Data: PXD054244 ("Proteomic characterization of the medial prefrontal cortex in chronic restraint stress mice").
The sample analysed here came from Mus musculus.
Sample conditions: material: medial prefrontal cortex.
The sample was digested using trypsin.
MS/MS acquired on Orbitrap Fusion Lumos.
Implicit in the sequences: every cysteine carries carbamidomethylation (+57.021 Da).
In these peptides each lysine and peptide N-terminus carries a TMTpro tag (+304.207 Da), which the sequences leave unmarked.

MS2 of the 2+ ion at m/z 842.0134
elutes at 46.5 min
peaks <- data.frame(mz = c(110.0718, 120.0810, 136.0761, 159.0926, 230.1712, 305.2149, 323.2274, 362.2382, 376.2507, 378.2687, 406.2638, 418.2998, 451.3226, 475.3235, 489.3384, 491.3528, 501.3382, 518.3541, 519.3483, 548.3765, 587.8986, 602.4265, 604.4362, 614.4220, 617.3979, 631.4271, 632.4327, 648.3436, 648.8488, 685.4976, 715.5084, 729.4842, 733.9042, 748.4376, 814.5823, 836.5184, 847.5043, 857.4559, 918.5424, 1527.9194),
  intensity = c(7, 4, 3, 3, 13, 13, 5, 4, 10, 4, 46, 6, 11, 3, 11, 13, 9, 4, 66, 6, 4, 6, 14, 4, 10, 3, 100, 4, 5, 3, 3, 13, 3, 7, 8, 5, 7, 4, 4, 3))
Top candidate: AIQMVANSLK
Estimated confidence: 90%
Modifications: only the fixed ones
Precursor mass error: +4.5 ppm
Share of listed intensity explained: 17%
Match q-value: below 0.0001
Taxon: Mus musculus
Measured neutral mass: 1682.012 Da
Order taken from the database: N7-L9
Annotated peaks: y1 = 451.3226; y5 = 836.5184; b1 = 376.2507; b2 = 489.3384; b3 = 617.3979; b4 = 748.4376; b5 = 847.5043; b6 = 918.5424; tag ion = 305.2149